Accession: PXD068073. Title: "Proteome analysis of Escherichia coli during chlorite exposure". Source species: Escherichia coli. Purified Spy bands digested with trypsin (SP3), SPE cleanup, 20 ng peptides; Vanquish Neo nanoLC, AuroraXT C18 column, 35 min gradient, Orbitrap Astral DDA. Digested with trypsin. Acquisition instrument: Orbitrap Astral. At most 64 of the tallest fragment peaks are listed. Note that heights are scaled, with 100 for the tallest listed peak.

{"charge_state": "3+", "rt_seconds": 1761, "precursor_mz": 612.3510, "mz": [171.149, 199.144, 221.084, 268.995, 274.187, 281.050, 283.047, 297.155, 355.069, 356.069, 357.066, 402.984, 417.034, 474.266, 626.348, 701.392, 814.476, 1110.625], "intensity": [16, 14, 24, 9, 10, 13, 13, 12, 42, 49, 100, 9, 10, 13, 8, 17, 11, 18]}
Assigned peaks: 274.187 [y2 +VR] | 474.266 [y4 +AE] | 701.392 [y6 +NI] | 814.476 [y7 +I] | 1110.625 [y10 +PAQ] | 199.144 [b2 +VV] | 626.348 [b7] | 171.149 [a2] | 297.155 [internal PAQ]
Assignment: VVADIAGVPAQINIAEVR [strong, 90%]
PTMs: none; Precursor error: -0.0 ppm; Intensity explained: 31%; Bonds covered: 7 of 17; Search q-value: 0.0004; Taxon: Escherichia coli; Stretches of unproven order: A3-G7, P9-Q11, N13-I14, A15-E16, V17-R18